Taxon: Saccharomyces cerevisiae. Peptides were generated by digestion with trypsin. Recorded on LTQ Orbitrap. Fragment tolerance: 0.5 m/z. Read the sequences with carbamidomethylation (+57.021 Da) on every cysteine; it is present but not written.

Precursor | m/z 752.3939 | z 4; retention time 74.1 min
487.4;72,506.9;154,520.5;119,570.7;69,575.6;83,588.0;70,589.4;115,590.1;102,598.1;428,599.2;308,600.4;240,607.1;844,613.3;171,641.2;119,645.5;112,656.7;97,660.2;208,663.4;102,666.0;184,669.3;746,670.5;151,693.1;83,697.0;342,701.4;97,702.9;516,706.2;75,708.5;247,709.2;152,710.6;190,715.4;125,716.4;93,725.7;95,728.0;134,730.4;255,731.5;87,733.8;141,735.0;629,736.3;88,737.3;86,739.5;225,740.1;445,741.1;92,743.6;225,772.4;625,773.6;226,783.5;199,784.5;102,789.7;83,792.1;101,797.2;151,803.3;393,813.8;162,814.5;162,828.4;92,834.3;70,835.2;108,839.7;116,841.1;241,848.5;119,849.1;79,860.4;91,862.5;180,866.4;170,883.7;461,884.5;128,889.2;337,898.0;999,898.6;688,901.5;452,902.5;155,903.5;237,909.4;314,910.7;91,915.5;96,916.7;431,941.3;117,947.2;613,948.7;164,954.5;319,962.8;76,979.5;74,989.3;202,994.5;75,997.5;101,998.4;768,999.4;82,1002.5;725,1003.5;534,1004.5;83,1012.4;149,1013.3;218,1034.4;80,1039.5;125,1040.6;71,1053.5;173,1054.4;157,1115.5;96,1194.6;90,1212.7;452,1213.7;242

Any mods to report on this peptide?
No.

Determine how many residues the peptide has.
27 amino acid residues.

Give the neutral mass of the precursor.
The value is 3005.546 Da, the product of (m/z − 1.00728) and 4.

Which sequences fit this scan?
APLEDDDKKPDDDKIVPLTEGDIQVLK (0.99)

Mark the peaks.
y4 487.4, y6 715.4, y7 772.4, y8 901.5, y9 1002.5, y10 1115.5, y11 1212.7, y15^2+ 834.3, y18^2+ 998.4, y24^3+ 909.4, y26^3+ 979.5, b6 641.2, b9 1012.4, b9^2+ 506.9, b13^2+ 728.0, b14^2+ 792.1, b15^2+ 848.5, b16^2+ 898.0, b18^3+ 669.3, b19^3+ 702.9, b22^3+ 803.3, b25^3+ 916.7, b26^3+ 954.5, b8-H2O or y23^3+ 866.4, y7 isotope 773.6, y8 isotope 902.5, y9 isotope 1003.5, y11 isotope 1213.7

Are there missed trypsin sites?
2; cleavage was missed after K8 and K14.